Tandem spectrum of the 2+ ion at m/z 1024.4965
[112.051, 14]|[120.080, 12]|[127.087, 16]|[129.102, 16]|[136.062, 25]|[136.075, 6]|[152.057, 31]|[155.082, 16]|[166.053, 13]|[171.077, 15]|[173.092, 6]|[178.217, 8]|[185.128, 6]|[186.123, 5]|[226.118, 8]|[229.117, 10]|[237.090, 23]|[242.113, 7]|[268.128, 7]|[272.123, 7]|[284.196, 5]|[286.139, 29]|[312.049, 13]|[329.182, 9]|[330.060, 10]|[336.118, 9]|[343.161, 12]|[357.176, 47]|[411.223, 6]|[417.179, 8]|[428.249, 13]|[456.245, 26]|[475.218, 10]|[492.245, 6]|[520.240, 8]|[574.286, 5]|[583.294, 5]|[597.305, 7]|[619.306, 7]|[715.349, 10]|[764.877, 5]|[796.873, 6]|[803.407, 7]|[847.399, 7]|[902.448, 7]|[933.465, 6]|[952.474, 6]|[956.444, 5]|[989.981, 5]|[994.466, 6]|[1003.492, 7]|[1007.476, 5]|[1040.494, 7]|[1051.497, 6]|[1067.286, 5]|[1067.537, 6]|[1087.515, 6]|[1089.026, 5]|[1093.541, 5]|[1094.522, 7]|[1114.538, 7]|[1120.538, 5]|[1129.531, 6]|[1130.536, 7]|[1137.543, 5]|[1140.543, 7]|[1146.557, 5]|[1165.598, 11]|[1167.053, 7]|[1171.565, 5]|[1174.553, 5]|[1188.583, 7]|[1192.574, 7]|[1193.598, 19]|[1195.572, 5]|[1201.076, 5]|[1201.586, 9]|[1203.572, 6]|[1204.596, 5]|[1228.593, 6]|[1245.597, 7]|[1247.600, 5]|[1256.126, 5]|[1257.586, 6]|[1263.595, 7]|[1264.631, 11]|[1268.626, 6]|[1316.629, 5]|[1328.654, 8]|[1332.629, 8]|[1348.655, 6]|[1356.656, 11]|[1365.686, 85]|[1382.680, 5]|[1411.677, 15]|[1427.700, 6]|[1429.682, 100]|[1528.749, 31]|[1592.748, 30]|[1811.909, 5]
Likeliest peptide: GDIAVYPSGNARPTGGAGAVAM(ox)
Probability correct: 99%
PTMs: oxidation on M22
Calculated monoisotopic mass: 2046.9793 Da
Matched intensity: 51%
Bonds covered: 11 of 21
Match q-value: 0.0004
Source protein: Hydroxymethylglutaryl-CoA synthase, mitochondrial (HMGCS2, P54868)
Position in protein: 195-216
Taxon: Homo sapiens
Neutral mass: 2046.978 Da
What each peak is: y16 1429.68; y16-CH4SO 1365.69; b4 357.18; y17-CH4SO 1528.75; y17 1592.75; b3 286.14; b5 456.25; y2 237.09; y16-H2O 1411.68; a5 428.25; y1 166.05; y16^2 715.35; b12 1201.59; a4 329.18; y15 1332.63; y13 1188.58; b6 619.31; y10 847.40; y11 1003.49; int. PSG 242.11; b3-H2O 268.13; y14 1245.60; y17^2 796.87; y15-CH4SO 1268.63; b21-NH3^2 933.47; imm. Y 136.08; y2-CH4SO 173.09; y13-NH3 1171.57; b14-NH3 1382.68; y17-CH4SO^2 764.88; int. IAV 284.20; b20 1811.91; int. PSGNAR 583.29; b10-H2O 956.44

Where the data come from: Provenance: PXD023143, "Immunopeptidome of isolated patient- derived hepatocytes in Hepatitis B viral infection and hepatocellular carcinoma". This one is from Homo sapiens. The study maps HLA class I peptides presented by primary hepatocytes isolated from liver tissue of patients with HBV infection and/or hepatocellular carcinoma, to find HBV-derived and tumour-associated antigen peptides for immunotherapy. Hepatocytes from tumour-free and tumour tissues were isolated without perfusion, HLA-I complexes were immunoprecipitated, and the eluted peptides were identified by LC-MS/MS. Experimental condition: extract: HLA-I bound peptides (immunoprecipitation). Digestion enzyme: none used. Spectra were acquired by HCD fragmentation; the instrument was Orbitrap Fusion Lumos.